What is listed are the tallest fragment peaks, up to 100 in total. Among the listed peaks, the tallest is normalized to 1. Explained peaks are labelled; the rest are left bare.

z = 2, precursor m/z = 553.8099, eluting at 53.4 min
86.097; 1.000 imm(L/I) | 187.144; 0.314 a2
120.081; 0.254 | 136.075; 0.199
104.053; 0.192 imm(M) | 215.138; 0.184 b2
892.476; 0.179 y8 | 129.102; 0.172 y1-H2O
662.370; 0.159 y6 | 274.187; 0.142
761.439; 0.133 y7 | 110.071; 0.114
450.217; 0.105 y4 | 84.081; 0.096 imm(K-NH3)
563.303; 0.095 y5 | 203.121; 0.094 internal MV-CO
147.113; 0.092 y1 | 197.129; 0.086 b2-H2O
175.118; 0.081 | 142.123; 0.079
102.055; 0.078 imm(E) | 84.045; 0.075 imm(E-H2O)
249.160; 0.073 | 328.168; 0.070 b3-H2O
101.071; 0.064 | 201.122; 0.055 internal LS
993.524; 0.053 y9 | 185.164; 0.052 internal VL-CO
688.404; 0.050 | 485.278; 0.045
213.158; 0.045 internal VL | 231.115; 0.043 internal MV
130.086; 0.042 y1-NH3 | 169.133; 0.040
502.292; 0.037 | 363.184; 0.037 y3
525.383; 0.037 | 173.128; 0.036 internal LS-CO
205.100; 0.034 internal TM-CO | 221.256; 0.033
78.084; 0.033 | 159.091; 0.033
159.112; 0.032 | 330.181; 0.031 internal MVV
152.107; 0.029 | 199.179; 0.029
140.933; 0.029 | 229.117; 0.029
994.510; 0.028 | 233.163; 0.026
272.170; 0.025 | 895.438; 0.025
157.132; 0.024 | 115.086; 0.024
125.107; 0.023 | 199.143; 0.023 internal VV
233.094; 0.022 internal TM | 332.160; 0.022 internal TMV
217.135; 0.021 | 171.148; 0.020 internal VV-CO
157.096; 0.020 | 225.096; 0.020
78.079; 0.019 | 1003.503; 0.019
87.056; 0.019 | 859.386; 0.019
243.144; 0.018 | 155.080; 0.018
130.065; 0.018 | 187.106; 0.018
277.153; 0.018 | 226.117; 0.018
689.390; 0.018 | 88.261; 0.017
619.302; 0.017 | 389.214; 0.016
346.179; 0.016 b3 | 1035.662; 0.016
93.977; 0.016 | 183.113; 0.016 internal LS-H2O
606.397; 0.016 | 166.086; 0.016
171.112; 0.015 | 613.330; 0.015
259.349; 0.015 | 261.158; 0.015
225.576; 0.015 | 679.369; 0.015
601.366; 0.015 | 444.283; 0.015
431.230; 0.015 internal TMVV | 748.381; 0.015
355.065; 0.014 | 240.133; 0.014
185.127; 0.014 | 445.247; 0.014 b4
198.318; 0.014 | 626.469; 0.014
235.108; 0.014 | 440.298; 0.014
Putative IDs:
1. LTMVVLSSEK [99%]
Chemical formula: C48H87N11O16S | Monoisotopic mass: 1105.6053 Da | Intensity explained: 62% | From protein: THO complex subunit 2 (THOC2, Q8NI27) | Protein positions: 313-322 | Species: Homo sapiens | Order not shown by the fragments: S8-E9

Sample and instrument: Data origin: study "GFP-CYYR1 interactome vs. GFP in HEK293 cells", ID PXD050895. Sample organism: Homo sapiens. Recorded for this sample: strain: HEK293; material: cell lysate; extract: GFP-Trap affinity pull-down. The proteins underwent trypsin digestion. Mass spectrometer Q Exactive HF-X, fragmentation HCD.